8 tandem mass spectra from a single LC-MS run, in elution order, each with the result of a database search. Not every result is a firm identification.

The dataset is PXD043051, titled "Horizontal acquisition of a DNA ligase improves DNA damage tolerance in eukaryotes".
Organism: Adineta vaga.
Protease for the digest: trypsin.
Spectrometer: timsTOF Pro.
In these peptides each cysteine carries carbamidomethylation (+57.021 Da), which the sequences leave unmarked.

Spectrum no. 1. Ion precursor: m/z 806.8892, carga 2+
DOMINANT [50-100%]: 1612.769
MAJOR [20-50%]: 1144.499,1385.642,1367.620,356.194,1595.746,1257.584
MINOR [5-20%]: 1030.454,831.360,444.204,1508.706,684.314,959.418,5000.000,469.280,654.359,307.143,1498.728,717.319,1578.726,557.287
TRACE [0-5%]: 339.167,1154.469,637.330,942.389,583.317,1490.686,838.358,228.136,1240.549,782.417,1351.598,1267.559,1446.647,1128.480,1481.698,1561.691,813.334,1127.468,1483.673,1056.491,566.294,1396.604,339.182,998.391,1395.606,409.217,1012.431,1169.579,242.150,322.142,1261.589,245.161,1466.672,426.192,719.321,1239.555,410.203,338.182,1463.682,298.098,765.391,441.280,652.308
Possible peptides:
  NLQINAQNCIHCK, probability 99%
Elemental formula: C65H109N23O21S2
Intensity explained: 73%
Bond coverage: 12 of 12
Fragment ions:
228.136: b2
242.150: int. LQ
298.098: int. HC
307.143: y2
338.182: b3-H2O
339.167: b3-NH3
356.194: b3
426.192: y3-H2O
441.280: a4
444.204: y3
469.280: b4
557.287: y4
566.294: b5-NH3
583.317: b5
637.330: b6-NH3
654.359: b6
717.319: y5
765.391: b7-NH3
782.417: b7
831.360: y6
942.389: y7-NH3
959.418: y7
1030.454: y8
1056.491: b9
1127.468: y9-NH3
1128.480: y9-NH3+i
1144.499: y9
1169.579: b10
1240.549: y10-NH3
1257.584: y10
1385.642: y11
1466.672: b12
1481.698: y12-NH3
1498.728: y12
1612.769: precursor

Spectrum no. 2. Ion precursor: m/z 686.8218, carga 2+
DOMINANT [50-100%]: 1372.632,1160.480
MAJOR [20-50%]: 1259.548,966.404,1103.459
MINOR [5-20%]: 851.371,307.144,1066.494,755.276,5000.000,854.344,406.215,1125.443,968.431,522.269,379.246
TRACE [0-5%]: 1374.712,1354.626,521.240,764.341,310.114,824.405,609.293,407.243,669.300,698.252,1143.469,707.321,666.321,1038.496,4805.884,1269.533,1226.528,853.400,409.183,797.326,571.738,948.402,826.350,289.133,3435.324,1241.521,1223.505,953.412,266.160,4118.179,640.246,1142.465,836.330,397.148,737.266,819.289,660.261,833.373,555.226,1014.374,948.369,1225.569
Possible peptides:
  IVGHDSGWDVCK, probability 99%
Elemental formula: C59H89N17O19S
Intensity explained: 79%
Bond coverage: 11 of 11
Fragment ions:
289.133: y2-H2O
307.144: y2
310.114: int. GHD
379.246: a4
397.148: int. GHDS
406.215: y3
407.243: b4
409.183: int. VGHD
521.240: y4
522.269: b5
571.738: y10-H2O^2
609.293: b6
666.321: b7
707.321: y5
764.341: y6
851.371: y7
966.404: y8
1038.496: a10
1066.494: b10
1103.459: y9
1142.465: y10-H2O
1160.480: y10
1226.528: b11
1259.548: y11
1372.632: precursor

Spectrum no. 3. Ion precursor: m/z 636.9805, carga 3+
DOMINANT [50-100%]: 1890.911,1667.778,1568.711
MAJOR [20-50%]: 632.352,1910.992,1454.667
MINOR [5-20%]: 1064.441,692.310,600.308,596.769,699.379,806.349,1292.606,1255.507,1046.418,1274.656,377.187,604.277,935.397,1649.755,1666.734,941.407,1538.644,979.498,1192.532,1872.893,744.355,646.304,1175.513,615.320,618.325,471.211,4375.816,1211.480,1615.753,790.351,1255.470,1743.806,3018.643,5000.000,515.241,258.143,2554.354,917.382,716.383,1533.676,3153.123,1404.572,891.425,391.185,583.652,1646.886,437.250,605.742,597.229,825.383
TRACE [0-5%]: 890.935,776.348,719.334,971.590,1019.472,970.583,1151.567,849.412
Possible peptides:
  QVVQYVKEENSDVDEK, probability 99%
Elemental formula: C81H129N21O32
Intensity explained: 24%
Bond coverage: 9 of 15
Fragment ions:
258.143: y2-H2O
391.185: y3
437.250: b4-H2O
596.769: y10^2
618.325: b5
646.304: y11^2
692.310: y6
699.379: b6-H2O
806.349: y7
890.935: y15^2
917.382: y8-H2O
935.397: y8
1064.441: y9
1175.513: y10-NH3
1192.532: y10
1454.667: y12
1615.753: b14-H2O

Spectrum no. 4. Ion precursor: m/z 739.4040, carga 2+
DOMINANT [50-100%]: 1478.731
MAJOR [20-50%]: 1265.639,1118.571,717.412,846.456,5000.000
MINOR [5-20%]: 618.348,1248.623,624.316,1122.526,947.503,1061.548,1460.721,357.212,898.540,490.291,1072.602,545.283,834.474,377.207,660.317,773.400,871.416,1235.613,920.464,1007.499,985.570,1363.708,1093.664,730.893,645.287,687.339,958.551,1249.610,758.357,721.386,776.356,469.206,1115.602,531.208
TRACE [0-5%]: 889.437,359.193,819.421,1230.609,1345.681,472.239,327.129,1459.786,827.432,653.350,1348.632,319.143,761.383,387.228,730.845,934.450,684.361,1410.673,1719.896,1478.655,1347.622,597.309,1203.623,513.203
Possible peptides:
  LVFGNTEVQIETK, probability 99%
Elemental formula: C66H108N16O22
Intensity explained: 39%
Bond coverage: 9 of 12
Fragment ions:
319.143: int. FGN
359.193: y3-H2O
377.207: y3
472.239: int. QIET
490.291: y4
618.348: y5
624.316: y11-H2O^2
717.412: y6
730.893: precursor-NH3^2
761.383: b7
846.456: y7
947.503: y8
1061.548: y9
1118.571: y10
1248.623: y11-NH3
1265.639: y11

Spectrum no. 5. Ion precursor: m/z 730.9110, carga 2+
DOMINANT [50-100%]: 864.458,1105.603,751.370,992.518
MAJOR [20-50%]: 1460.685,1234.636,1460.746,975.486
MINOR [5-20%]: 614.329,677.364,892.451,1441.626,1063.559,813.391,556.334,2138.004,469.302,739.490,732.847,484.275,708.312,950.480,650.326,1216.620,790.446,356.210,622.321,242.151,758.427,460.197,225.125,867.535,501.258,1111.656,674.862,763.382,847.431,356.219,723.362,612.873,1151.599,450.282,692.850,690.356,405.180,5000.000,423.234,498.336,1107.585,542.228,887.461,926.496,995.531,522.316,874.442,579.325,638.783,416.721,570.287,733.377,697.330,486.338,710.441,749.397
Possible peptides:
  LLELQLNDVTFR, probability 99%
Elemental formula: C66H109N17O20
Intensity explained: 45%
Bond coverage: 6 of 11
Fragment ions:
242.151: int. LQ
356.219: b3
423.234: y3
469.302: b4
484.275: int. LELQ
710.441: b6
733.377: y6-H2O
751.370: y6
847.431: y7-NH3
864.458: y7
975.486: y8-NH3
992.518: y8
1105.603: y9
1216.620: y10-H2O
1234.636: y10

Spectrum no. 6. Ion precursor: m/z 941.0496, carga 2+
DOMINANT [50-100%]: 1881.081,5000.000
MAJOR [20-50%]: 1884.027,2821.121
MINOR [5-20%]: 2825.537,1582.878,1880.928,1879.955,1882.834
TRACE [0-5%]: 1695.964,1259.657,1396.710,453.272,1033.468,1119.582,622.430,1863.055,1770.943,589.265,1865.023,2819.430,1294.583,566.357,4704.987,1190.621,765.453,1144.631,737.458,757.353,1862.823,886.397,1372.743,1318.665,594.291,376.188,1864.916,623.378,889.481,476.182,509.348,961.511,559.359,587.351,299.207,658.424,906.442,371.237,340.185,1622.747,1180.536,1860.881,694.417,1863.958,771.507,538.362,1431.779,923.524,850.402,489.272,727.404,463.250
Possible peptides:
  GKLPILDSDGNLVSLIAR, probability 45%
  GKLPIIDSDGNLVSLIAR, probability 45%
Fragment ions for the first candidate:
299.207: b3
509.348: b5
559.359: y5
622.430: b6
658.424: y6
737.458: b7
771.507: y7
1144.631: y11
1259.657: y12
1372.743: y13
1582.878: y15
1695.964: y16
1881.081: precursor

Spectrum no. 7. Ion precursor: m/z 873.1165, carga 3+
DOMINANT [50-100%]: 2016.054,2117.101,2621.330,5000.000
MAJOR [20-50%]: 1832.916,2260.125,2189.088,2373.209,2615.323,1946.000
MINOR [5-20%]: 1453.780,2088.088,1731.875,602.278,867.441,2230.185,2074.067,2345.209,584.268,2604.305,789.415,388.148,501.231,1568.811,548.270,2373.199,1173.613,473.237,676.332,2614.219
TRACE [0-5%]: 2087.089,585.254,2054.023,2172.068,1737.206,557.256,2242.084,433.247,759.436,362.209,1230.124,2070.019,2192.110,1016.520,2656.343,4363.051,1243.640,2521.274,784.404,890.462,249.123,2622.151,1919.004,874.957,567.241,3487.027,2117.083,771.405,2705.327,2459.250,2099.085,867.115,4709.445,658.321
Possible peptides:
  ASNDLTPAVFDSHYNIITLEQLR, probability 90%
Elemental formula: C116H181N31O38
Intensity explained: 38%
Bond coverage: 8 of 22
Fragment ions:
388.148: b4
473.237: a5
501.231: b5
584.268: b6-H2O
585.254: b6-NH3
602.278: b6
759.436: y6
867.115: precursor-H2O^3
867.441: precursor-NH3^3
874.957: y14^2
1230.124: y21^2
1731.875: y14-NH3
1919.004: y16
2016.054: y17
2099.085: y18-H2O
2117.101: y18
2230.185: y19
2345.209: y20
2459.250: y21

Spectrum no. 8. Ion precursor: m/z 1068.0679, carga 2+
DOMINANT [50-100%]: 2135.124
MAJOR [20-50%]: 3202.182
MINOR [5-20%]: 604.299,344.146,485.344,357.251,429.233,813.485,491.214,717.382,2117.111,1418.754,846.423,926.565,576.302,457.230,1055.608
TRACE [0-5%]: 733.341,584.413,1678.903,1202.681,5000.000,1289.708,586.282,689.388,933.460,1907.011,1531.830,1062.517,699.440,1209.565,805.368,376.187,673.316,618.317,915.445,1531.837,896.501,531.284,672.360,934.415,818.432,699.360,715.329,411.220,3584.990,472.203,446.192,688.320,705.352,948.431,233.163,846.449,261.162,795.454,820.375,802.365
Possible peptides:
  LDDLFLESFEINDVKPLK, probability 99%
Elemental formula: C99H155N21O31
Intensity explained: 77%
Bond coverage: 14 of 17
Fragment ions:
344.146: b3
357.251: y3
376.187: int. DLF
429.233: a4
457.230: b4
472.203: int. EIND
485.344: y4
491.214: int. DDLF
576.302: a5
584.413: y5
586.282: b5-H2O
604.299: b5
689.388: a6
699.440: y6
717.382: b6
813.485: y7
818.432: a7
846.423: b7
896.501: y15^2
915.445: b8-H2O
926.565: y8
933.460: b8
1055.608: y9
1062.517: b9-H2O
1202.681: y10
1209.565: b10
1289.708: y11
1418.754: y12
1531.837: y13
1678.903: y14
1907.011: y16
2135.124: precursor